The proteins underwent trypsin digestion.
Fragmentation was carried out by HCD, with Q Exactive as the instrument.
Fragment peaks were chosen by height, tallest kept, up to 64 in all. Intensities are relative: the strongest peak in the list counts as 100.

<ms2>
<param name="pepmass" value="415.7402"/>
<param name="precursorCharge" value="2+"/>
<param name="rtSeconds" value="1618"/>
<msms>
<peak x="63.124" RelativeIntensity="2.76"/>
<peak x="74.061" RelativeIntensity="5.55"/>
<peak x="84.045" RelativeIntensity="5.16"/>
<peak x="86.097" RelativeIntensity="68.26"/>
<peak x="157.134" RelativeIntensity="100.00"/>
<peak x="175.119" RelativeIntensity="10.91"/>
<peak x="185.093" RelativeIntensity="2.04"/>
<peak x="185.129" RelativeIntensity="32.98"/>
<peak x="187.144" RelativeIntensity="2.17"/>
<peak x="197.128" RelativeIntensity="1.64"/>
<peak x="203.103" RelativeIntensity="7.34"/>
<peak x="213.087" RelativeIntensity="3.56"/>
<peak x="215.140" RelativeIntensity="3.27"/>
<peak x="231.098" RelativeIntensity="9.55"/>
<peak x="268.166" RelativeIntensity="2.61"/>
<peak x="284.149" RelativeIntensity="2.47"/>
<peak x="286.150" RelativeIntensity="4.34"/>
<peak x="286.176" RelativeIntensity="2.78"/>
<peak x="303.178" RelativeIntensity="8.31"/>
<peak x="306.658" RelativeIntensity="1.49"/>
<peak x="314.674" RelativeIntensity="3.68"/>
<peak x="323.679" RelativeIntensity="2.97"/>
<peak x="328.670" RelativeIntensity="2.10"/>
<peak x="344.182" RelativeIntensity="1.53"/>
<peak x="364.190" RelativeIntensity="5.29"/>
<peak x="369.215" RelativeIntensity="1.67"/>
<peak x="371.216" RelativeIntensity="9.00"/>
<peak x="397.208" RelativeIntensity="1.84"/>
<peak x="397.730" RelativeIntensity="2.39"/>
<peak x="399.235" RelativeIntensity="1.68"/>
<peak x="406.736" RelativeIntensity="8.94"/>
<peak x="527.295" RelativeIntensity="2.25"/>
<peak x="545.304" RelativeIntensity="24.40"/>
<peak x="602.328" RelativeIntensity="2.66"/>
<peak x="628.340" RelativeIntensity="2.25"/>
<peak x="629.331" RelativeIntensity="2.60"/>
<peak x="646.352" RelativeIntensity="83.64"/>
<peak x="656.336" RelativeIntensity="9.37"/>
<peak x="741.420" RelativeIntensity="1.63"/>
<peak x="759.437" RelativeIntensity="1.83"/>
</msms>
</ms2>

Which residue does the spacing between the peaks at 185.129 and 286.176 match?
Gap: 101.047 | Match: threonine (T) | Residue mass: 101.048

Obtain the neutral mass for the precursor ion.
(m/z − 1.00728) × 2 = 829.466 Da.

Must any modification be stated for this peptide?
No modifications to list.

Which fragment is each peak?
y1 +R: 175.119
y2 +Q: 303.178
y4 +EL: 545.304
y5 +T: 646.352
y5²⁺: 323.679
y6 +L: 759.437
b2 +AL: 185.129
b3 +T: 286.176
y2-NH3: 286.150
y3-NH3: 399.235
y4-H2O: 527.295
y5-H2O: 628.340
y5-NH3: 629.331
y5-H2O²⁺: 314.674
y6-H2O: 741.420
y6-H2O²⁺: 371.216
b3-H2O: 268.166
b4-H2O: 397.208
a2: 157.134
parent-H2O²⁺: 406.736
LT-CO internal: 187.144
LT-H2O internal: 197.128
TE-CO internal: 203.103
TE-H2O internal: 213.087
LT internal: 215.140
TE internal: 231.098
LTE internal: 344.182
imm(T): 74.061
imm(E-H2O): 84.045
imm(L/I): 86.097

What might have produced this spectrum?
ALTELQR (99%)

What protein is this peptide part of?
E3 ubiquitin-protein ligase RNF31 (RNF31, Q96EP0), residues 608 to 614.